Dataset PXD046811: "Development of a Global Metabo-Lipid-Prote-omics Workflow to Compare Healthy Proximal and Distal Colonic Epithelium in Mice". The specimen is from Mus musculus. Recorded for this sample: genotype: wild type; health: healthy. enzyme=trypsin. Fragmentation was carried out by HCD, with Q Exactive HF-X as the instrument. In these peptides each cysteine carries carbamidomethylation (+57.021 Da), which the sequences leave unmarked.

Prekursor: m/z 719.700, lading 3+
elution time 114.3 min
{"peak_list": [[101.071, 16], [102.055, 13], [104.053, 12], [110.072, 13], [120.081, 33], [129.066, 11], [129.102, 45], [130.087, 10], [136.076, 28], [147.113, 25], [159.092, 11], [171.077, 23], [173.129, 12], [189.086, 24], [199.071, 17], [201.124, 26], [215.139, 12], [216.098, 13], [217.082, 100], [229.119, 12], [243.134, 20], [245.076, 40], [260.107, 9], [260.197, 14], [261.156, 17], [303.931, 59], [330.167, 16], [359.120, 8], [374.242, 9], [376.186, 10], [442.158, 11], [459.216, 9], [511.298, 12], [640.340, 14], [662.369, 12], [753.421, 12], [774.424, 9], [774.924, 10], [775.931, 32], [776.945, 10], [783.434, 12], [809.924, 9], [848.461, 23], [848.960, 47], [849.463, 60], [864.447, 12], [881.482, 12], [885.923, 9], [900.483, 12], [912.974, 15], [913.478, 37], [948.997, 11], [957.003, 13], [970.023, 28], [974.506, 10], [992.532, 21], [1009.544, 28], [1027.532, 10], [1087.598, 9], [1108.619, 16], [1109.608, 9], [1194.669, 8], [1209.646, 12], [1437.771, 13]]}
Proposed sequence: N(deam)ENTFLDLTVQQIEHLNK (confidence 95%)
Modifications: deamidation on N1; Chemical formula: C94H149N25O33; Matched intensity: 57%; Bonds covered: 15 of 17; Order not shown by the fragments: N1-E2, D7-L8
Marked peaks: {"101.07": "imm Q", "102.06": "imm E", "110.07": "imm H", "120.08": "imm F", "129.10": "y1-H2O+", "130.09": "y1-NH3+", "147.11": "y1+", "173.13": "TV-CO internal", "201.12": "TV internal", "215.14": "LT internal", "216.10": "NT internal", "217.08": "a2+", "229.12": "LD internal", "243.13": "IE internal", "245.08": "b2+", "261.16": "y2+", "330.17": "DLT internal", "359.12": "b3+", "374.24": "y3+", "376.19": "FLD internal", "442.16": "b4-H2O+", "511.30": "y4+", "640.34": "y5+", "753.42": "y6+", "775.93": "y13++", "849.46": "y14++", "864.45": "y7-NH3+", "881.48": "y7+", "957.00": "y16++", "1009.54": "y8+", "1108.62": "y9+", "1209.65": "y10+", "1437.77": "y12+"}